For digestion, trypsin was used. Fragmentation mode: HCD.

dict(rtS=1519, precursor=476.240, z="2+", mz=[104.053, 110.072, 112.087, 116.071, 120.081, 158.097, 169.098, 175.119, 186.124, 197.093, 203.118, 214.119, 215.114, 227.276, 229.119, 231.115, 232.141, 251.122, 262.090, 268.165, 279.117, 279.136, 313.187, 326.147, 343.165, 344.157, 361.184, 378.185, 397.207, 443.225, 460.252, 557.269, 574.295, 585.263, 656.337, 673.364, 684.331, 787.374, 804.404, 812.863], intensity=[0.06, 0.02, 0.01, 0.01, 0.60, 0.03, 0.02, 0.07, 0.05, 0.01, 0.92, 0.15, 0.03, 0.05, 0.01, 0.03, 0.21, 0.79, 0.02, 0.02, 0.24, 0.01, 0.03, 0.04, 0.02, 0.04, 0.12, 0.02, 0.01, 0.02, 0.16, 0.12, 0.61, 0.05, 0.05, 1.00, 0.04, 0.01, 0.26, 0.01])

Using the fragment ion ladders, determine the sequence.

The precursor ion at m/z 476.240 carries charge 2+, so its neutral mass is 950.465 Da.

y ions in order from the C-terminus, measured from water plus a proton (19.018):
y1 175.119: +156.101 = R
y2 232.141: +57.022 = G
y3 361.184: +129.043 = E
y4 460.252: +99.068 = V
y5 574.295: +114.043 = N
y6 673.364: +99.069 = V
y7 804.404: +131.040 = M
From the last y ion up to MH+: 147.07 = F

In the b series, reading runs from the N-terminus and begins at a proton (1.007):
b2 279.117: +278.110 = a gap that may be D + Y, or F + M (this step gives no order)
b3 378.185: +99.068 = V

matched_peptide = FMVNVEGR; calculated_mass = 950.464 Da.

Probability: 0.99
What each peak is: y1+ +R (175.12), y2+ +G (232.14), y3+ +E (361.18), y4+ +V (460.25), y5+ +N (574.30), y6+ +V (673.36), y7+ +M (804.40), b2+ +FM (279.12), b3+ +V (378.19), y2-NH3+ (215.11), y3-NH3+ (344.16), y4-NH3+ (443.23), y5-NH3+ (557.27), y5-NH3++ (279.14), y6-NH3+ (656.34), y7-NH3+ (787.37), a2+ (251.12), internal-VN-CO (186.12), internal-VN (214.12), internal-VE (229.12), internal-MV (231.12), internal-VNV (313.19), internal-NVE (343.17), imm(M) (104.05), imm(R-NH3) (112.09), imm(F) (120.08)